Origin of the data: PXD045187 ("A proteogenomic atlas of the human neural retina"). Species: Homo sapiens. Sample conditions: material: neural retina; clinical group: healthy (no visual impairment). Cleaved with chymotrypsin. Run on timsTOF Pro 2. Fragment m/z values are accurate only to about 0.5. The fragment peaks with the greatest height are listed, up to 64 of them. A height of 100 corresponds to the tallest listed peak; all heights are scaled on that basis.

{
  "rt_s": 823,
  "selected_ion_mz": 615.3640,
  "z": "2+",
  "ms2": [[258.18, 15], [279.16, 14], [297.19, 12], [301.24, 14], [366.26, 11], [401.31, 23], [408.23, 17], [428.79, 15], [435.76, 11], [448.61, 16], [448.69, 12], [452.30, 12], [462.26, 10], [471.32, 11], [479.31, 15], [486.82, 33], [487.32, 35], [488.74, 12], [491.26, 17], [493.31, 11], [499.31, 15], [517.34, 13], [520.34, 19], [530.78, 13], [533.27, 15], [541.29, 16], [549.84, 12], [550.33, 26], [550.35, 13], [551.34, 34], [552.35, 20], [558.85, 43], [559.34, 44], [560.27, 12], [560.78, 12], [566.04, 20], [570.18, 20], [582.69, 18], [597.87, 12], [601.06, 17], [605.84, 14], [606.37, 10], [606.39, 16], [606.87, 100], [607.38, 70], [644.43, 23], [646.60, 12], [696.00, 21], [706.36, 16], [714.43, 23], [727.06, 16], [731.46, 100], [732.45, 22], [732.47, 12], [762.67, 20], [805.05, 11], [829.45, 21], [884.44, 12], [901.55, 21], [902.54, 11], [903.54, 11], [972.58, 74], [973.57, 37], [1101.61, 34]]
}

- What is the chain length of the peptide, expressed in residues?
  11 residues long.

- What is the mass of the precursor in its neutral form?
  1228.713 Da, from (m/z − 1.00728) × 2.

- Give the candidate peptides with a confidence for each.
  KEAGISKDRIL
Posterior probability: 0.99

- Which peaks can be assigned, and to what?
  401.31 = y3; 644.43 = y5; 731.46 = y6; 366.26 = y6^2; 901.55 = y8; 972.58 = y9; 486.82 = y9^2; 1101.61 = y10; 551.34 = y10^2; 258.18 = b2; 499.31 = b5; 714.43 = b7; 829.45 = b8; 301.24 = a3; 471.32 = a5; 606.39 = precursor-H2O^2; 732.45 = y6+i; 902.54 = y8+i; 973.57 = y9+i

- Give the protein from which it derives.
  Transaldolase (TALDO1, P37837), residues 130 to 140.

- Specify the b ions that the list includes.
  b2, b5, b7 and b8.